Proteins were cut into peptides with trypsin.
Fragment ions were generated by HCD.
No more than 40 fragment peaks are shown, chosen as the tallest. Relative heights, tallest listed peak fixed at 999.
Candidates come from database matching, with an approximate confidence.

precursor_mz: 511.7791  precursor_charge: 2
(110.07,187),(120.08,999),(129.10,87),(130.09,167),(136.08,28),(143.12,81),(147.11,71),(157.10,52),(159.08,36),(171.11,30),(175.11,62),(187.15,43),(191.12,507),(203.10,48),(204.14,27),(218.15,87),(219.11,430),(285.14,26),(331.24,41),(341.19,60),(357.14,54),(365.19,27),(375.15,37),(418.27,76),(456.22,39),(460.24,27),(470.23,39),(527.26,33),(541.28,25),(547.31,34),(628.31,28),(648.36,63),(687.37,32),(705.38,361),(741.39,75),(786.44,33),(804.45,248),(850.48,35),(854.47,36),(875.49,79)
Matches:
1. FAVGTESIAK	99%
Modifications: none
Molecular formula: C46H75N11O15
Calculated mass: 1021.5444 Da
Precursor error: -0.7 ppm
Explained intensity: 80%
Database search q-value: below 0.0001
Order taken from the database: none
Labelled peaks: 120.08 immonium F, 191.12 a2, 219.11 b2, 705.38 y7, 804.45 y8, 130.09 y1-NH3, 129.10 y1-H2O, 218.15 y2, 143.12 AV-CO internal, 875.49 y9, 418.27 y4, 147.11 y1, 648.36 y6, 157.10 VG internal, 331.24 y3, 375.15 GTES internal, 159.08 GT internal, 547.31 y5, 786.44 y8-H2O, 687.37 y7-H2O, 171.11 AV internal